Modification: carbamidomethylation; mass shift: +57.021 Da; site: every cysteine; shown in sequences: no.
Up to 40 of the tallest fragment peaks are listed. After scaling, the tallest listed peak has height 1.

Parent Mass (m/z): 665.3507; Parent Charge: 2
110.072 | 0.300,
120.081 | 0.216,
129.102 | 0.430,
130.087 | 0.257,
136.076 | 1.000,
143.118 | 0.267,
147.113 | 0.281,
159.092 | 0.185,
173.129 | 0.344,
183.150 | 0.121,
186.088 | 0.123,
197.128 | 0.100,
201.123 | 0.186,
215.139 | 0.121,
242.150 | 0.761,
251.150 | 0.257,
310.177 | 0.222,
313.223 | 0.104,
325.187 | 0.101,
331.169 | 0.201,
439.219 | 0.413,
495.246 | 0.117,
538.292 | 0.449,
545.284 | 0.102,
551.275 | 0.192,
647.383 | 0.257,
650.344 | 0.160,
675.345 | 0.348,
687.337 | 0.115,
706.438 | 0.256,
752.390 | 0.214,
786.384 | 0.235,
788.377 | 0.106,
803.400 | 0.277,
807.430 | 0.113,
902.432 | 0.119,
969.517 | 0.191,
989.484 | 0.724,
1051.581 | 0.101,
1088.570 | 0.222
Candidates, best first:
1) AGIVWQHVYEK - confident, 99%
PTMs: none
Mass error: -0.7 ppm
Share of listed intensity explained: 58%
Bonds covered: 7 of 10
Protein match: RAC-alpha serine/threonine-protein kinase (AKT1, P31749)
Position in protein: 409-419
Observed mass: 1328.687 Da
Stretches of unproven order: A1-I3, Y9-E10
Fragment matches: 147.113: y1, 439.219: y3, 538.292: y4, 675.345: y5, 803.400: y6, 989.484: y7, 495.246: y7²⁺, 242.150: b3, 129.102: y1-H2O, 130.087: y1-NH3, 786.384: y6-NH3, 551.275: internal VWQH, 110.072: imm(H), 136.076: imm(Y), 159.092: imm(W)

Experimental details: Species: Homo sapiens. Fragmented by HCD.